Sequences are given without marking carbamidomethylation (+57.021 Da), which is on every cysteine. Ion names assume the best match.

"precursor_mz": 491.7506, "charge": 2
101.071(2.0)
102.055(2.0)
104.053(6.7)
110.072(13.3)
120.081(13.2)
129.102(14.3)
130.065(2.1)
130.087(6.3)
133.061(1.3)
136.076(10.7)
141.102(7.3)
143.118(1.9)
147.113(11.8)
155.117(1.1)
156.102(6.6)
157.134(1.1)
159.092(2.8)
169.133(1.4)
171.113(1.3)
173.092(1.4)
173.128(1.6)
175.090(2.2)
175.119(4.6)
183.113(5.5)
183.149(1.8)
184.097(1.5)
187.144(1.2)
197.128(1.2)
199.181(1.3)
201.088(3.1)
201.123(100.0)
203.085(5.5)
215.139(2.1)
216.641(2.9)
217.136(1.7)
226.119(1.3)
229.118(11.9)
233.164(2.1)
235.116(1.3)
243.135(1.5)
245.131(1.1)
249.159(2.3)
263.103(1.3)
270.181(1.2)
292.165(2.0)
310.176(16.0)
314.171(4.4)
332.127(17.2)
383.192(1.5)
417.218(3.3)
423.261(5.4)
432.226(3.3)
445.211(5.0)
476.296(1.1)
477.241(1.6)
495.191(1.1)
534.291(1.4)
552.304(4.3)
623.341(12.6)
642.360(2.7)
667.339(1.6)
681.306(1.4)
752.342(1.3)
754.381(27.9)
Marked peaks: 147.113 -> y(1) | 310.176 -> y(2) | 423.261 -> y(3) | 552.304 -> y(4) | 623.341 -> y(5) | 754.381 -> y(6) | 229.118 -> b(2) | 129.102 -> y(1)-H2O | 130.087 -> y(1)-NH3 | 292.165 -> y(2)-H2O | 534.291 -> y(4)-H2O | 201.123 -> a(2) | 173.092 -> internal AE-CO | 175.090 -> internal MA-CO | 201.088 -> internal AE | 203.085 -> internal MA | 215.139 -> internal EI-CO | 217.136 -> internal IM-CO | 243.135 -> internal EI | 245.131 -> internal IM | 314.171 -> internal AEI | 332.127 -> internal MAE | 445.211 -> internal IMAE | 102.055 -> E immonium | 104.053 -> M immonium | 136.076 -> Y immonium
Best candidate: DIMAEIYK [99%]
Mods: none
Precursor error: +2.6 ppm
Matched intensity: 73%
Bond coverage: 6 of 7
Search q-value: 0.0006
Taxon: Homo sapiens
Measured neutral mass: 981.487 Da

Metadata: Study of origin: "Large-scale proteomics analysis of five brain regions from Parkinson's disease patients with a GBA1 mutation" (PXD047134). The sample comes from Homo sapiens. Protease: trypsin. Spectra from Q Exactive HF, fragmentation method HCD.